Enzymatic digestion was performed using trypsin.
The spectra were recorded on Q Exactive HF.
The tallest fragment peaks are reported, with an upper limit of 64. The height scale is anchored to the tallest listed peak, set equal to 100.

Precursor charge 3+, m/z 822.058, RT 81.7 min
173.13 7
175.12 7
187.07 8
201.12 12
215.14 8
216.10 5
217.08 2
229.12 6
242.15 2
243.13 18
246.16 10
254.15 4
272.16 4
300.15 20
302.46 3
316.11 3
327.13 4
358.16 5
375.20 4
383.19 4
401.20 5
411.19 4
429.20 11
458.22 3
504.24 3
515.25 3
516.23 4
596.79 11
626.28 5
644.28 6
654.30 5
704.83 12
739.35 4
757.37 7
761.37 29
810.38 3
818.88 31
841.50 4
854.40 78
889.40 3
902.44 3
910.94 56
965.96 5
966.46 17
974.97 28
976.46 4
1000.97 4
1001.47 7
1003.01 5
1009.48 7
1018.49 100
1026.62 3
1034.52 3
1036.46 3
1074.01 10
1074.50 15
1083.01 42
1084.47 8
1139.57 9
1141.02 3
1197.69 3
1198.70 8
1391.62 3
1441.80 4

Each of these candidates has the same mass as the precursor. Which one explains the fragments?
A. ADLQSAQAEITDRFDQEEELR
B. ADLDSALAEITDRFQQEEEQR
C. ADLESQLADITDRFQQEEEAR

C, ADLESQLADITDRFQQEEEAR.

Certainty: 99%
Fragment assignments: y1 at 175.12; b2 at 187.07; DL-CO internal at 201.12; IT internal at 215.14; SQ internal at 216.10; ES internal at 217.08; DL internal at 229.12; QL internal at 242.15; LE internal at 243.13; y2 at 246.16; a3 at 272.16; b3 at 300.15; DLE internal at 358.16; y3 at 375.20; a4 at 401.20; b4-H2O at 411.19; b4 at 429.20; LESQ internal at 458.22; y4 at 504.24; b5 at 516.23; y9++ at 596.79; b6-H2O at 626.28; b6 at 644.28; y10++ at 654.30; y11++ at 704.83; b7 at 757.37; y12++ at 761.37; y13++ at 818.88; y14++ at 854.40; y7 at 889.40; y15++ at 910.94; y16-H2O++ at 965.96; y16-NH3++ at 966.46; y16++ at 974.97; y17-H2O++ at 1009.48; y17++ at 1018.49; y8 at 1036.46; y18-H2O++ at 1074.01; y18-NH3++ at 1074.50; y18++ at 1083.01; y11-NH3 at 1391.62